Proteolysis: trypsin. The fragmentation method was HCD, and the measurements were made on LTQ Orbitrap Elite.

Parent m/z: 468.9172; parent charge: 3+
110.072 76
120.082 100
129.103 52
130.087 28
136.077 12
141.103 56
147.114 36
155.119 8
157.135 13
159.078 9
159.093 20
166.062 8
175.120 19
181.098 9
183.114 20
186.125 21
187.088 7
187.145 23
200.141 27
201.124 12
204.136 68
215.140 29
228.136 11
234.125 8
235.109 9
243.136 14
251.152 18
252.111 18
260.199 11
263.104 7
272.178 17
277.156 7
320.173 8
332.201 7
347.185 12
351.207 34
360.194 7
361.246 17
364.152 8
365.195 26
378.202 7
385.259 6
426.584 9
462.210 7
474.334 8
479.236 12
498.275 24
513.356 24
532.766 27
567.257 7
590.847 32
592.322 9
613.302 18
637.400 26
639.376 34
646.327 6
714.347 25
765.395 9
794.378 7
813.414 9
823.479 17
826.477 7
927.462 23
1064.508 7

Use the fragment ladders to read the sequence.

A precursor at m/z 468.9172 with charge 3+ means a neutral mass of 1403.730 Da.

We read the y series from the C-terminus, starting from water plus a proton (19.018):
y1 147.114: +128.096 = K
y2 204.136: +57.022 = G
y3 351.207: +147.071 = F
y4 498.275: +147.068 = F
y5 613.302: +115.027 = D
y6 714.347: +101.045 = T
y7 813.414: +99.067 = V
y8 927.462: +114.048 = N
y9 1064.508: +137.046 = H
From: last y ion; to: whole peptide (MH+); difference: 340.23 = an unread stretch

b ions: N-terminus first, starting mass one proton (1.007):
b2 228.136: +227.129 = maybe A + R, or L/I + N, or Q + V; order not shown
b(n) 592.322: +364.186 = an unread stretch

From b 228.136, y 1064.508 and the neutral mass: 113.10 = L/I

Sequence with mass gaps: [227.129 Da]LHNVTDFFGK. L = Leu or Ile.

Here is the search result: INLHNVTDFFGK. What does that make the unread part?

- IN: calculated 227.127, observed 227.129
Total: 1403.720 Da calculated, 1403.730 Da from the precursor.

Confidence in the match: high, 99%
Ions assigned:
| m/z | ion |
|---|---|
| 120.082 | imm F |
| 110.072 | imm H |
| 204.136 | y2 |
| 129.103 | y1-H2O |
| 147.114 | y1 |
| 351.207 | y3 |
| 130.087 | y1-NH3 |
| 200.141 | a2 |
| 532.766 | y9++ |
| 365.195 | internal NLH |
| 714.347 | y6 |
| 498.275 | y4 |
| 927.462 | y8 |
| 186.125 | y2-H2O |
| 183.114 | internal VT-H2O |
| 251.152 | internal LH |
| 613.302 | y5 |
| 252.111 | internal HN |
| 201.124 | internal VT |
| 479.236 | internal NLHN |
| 228.136 | b2 |
| 592.322 | b5 |
| 813.414 | y7 |
| 235.109 | internal DF-CO |
| 364.152 | internal TDF |
| 263.104 | internal DF |
| 1064.508 | y9 |
| 646.327 | y11++ |
Apparently also in the isolation window: IWYLTLK, 2+, precursor 468.78. Ions: y2 260.199, y3 361.246, y4 474.334, y5 637.400, y6 823.479